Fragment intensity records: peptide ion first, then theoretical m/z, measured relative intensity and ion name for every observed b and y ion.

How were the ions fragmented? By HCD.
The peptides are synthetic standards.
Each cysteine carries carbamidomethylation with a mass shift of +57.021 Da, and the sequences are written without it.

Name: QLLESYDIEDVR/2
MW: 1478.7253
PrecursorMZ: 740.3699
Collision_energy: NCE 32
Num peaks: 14
175.119 14 y1
242.150 31 b2
274.187 100 y2
355.234 19 b3
389.214 11 y3
484.277 2 b4
518.257 14 y4
631.341 38 y5
746.368 35 y6
909.431 33 y7
996.463 83 y8
1125.506 59 y9
1238.590 63 y10
1351.674 5 y11

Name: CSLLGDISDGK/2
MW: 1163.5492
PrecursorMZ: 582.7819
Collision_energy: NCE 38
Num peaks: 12
147.113 24 y1
204.134 73 y2
248.070 69 b2
319.161 43 y3
361.154 61 b3
406.193 87 y4
519.277 50 y5
634.304 12 y6
691.326 100 y7
804.410 61 y8
917.494 18 y9
1004.526 10 y10

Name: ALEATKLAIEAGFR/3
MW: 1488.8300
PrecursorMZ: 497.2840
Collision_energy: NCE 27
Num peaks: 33
175.119 3 y1
185.128 31 b2
190.108 1 y3^2
225.627 1 y4^2
290.148 1 y5^2
307.679 1 b6^2
314.171 5 b3
322.187 2 y2
346.690 2 y6^2
364.221 1 b7^2
379.209 13 y3
385.208 1 b4
399.740 1 b8^2
450.246 21 y4
486.256 1 b5
502.798 8 y9^2
520.803 1 b10^2
553.322 11 y10^2
579.289 27 y5
588.840 30 y11^2
614.351 4 b6
653.362 100 y12^2
658.366 1 b13^2
692.373 12 y6
709.904 4 y13^2
727.435 6 b7
763.410 19 y7
798.472 11 b8
876.494 14 y8
911.556 2 b9
1004.589 2 y9
1040.599 1 b10
1105.636 1 y10

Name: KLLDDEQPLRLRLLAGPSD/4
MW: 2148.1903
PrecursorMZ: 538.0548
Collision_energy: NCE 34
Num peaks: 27
134.045 100 y1
221.077 10 y2
242.186 11 b2
318.130 2 y3
355.270 6 b3
357.687 1 b6^2
375.151 1 y4
470.297 4 b4
493.288 4 b12^3
530.982 1 b13^3
568.677 1 b14^3
585.324 11 b5
592.356 5 b15^3
611.363 94 b16^3
643.714 6 b17^3
654.393 20 y12^2
661.377 4 b11^2
672.725 26 b18^3
714.367 4 b6
718.423 2 y13^2
739.428 6 b12^2
782.944 1 y14^2
795.970 19 b13^2
828.457 1 y8
852.512 12 b14^2
916.541 7 b16^2
954.513 1 y17^2

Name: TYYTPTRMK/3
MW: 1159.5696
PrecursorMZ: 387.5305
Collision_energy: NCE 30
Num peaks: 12
147.113 4 y1
265.118 18 b2
278.153 1 y2
316.681 49 y5^2
367.205 10 y6^2
428.182 1 b3
434.254 2 y3
448.737 3 y7^2
535.302 13 y4
632.355 100 y5
733.403 20 y6
896.466 3 y7

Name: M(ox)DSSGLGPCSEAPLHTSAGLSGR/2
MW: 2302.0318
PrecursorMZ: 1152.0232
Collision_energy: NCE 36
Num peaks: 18
175.119 5 y1
232.140 7 y2
263.070 10 b2
319.172 5 y3
350.102 6 b3
489.278 10 y5
560.315 7 y6
647.347 25 y7
748.395 47 y8
820.396 9 y16^2
848.907 21 y17^2
885.454 44 y9
1095.591 100 y11
1166.628 47 y12
1295.670 21 y13
1382.702 12 y14
1639.786 29 y16
1696.807 22 y17

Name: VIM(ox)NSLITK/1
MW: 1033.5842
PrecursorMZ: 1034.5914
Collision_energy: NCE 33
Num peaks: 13
147.113 17 y1
213.160 27 b2
248.160 37 y2
360.195 70 b3
361.245 36 y3
474.238 15 b4
474.329 39 y4
561.270 100 b5
561.361 40 y5
674.354 64 b6
675.404 33 y6
787.438 16 b7
822.439 29 y7

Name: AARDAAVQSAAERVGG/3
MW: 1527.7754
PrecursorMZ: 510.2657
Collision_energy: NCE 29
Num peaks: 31
133.061 5 y2
143.081 2 b2
232.129 2 y3
243.127 1 b5^2
278.646 5 b6^2
294.659 4 y6^2
299.183 1 b3
328.180 13 b7^2
330.177 3 y7^2
373.693 3 y8^2
388.230 10 y4
392.209 12 b8^2
414.210 2 b4
435.725 9 b9^2
437.723 2 y9^2
471.244 2 b10^2
485.247 8 b5
506.762 1 b11^2
517.273 32 y5
556.284 100 b6
558.294 3 y12^2
588.310 78 y6
649.334 8 b13^2
655.352 80 b7
659.347 39 y7
698.868 3 b14^2
727.379 1 b15^2
746.379 84 y8
870.443 3 b9
874.438 13 y9
941.480 1 b10

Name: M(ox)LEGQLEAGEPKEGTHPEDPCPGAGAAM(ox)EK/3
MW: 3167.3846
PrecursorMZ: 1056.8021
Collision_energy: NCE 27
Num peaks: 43
147.113 5 y1
261.127 70 b2
276.155 7 y2
390.169 58 b3
423.191 12 y3
447.191 14 b4
494.228 12 y4
552.744 8 y11^2
565.265 5 y5
575.249 34 b5
622.286 14 y6
688.333 27 b6
693.324 6 y7
723.305 35 y14^2
750.345 3 y8
791.835 4 y15^2
817.376 19 b7
842.359 6 y16^2
847.398 34 y9
862.401 21 b16^2
870.869 11 y17^2
888.413 14 b8
935.391 4 y18^2
945.435 5 b9
975.449 10 b18^2
999.438 5 y19^2
1032.963 56 b19^2
1047.965 51 y20^2
1074.477 17 b10
1104.481 100 y11
1112.486 5 y21^2
1140.997 26 y22^2
1161.504 12 b21^2
1176.515 34 y23^2
1210.031 9 b22^2
1219.508 7 y12
1241.036 25 y24^2
1297.578 18 y25^2
1373.608 3 b27^2
1428.667 5 b13
1445.604 25 y14
1454.640 5 y28^2
1723.796 3 b16

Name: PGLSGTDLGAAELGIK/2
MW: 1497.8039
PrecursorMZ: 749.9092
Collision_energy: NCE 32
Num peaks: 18
147.113 74 y1
155.081 100 b2
260.197 19 y2
268.166 50 b3
317.218 38 y3
355.198 18 b4
430.302 37 y4
628.294 19 b7
630.382 24 y6
758.441 46 y8
871.525 45 y9
986.552 44 y10
1069.516 14 b12
1087.599 26 y11
1144.621 31 y12
1231.653 46 y13
1344.737 13 y14
1401.758 12 y15

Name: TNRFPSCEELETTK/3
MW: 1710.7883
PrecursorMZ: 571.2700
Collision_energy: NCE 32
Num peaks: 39
147.113 26 y1
175.108 1 y3^2
186.603 1 b3^2
216.098 13 b2
248.160 35 y2
260.137 14 b4^2
296.171 4 y5^2
308.664 23 b5^2
349.208 67 y3
352.180 25 b6^2
360.692 14 y6^2
372.199 55 b3
432.195 12 b7^2
478.251 55 y4
496.716 19 b8^2
505.229 13 y8^2
519.267 100 b4
561.238 9 b9^2
591.335 87 y5
597.271 21 y10^2
616.320 4 b5
617.780 2 b10^2
670.806 3 y11^2
682.301 1 b11^2
703.352 62 b6
720.377 95 y6
748.856 35 y12^2
783.349 1 b13^2
805.878 40 y13^2
849.420 81 y7
863.383 19 b7
992.425 21 b8
1009.451 40 y8
1096.483 20 y9
1121.468 13 b9
1193.535 3 y10
1234.552 2 b10
1363.595 1 b11
1464.642 1 b12